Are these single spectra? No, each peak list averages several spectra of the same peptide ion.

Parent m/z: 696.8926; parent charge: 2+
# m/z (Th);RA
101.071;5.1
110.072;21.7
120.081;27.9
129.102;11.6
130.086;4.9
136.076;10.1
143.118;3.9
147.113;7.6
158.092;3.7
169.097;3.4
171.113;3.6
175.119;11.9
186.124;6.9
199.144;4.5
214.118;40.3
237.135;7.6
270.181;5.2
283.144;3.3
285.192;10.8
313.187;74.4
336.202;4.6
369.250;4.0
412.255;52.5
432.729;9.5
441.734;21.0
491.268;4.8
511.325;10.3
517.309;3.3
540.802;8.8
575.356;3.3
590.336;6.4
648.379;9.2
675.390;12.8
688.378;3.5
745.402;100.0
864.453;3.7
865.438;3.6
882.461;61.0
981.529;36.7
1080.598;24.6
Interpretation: (carb)-GLVVVHPMTALGR [0.99]
Formula: C61H105N19O16S
Matched intensity: 85%
From protein: Uncharacterized protein YibL (yibL, P0ADK8)
Assigned peaks: y1 175.119 | y5 517.309 | y7 745.402 | y8 882.461 | y8^2 441.734 | y9 981.529 | y9^2 491.268 | y10 1080.598 | y10^2 540.802 | y11^2 590.336 | b2 214.118 | b3 313.187 | b4 412.255 | b5 511.325 | b6 648.379 | y1-17 158.092 | y8-18 864.453 | y8-17 865.438 | y8-18^2 432.729 | a2 186.124 | a3 285.192 | precursor-17^2 688.378 | internal-LG-28 143.118 | internal-LG 171.113 | internal-VV 199.144 | internal-VH 237.135 | internal-VVH 336.202 | immonium H 110.072

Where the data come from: Sample species: Escherichia coli. The technique used to fragment the peptides was HCD.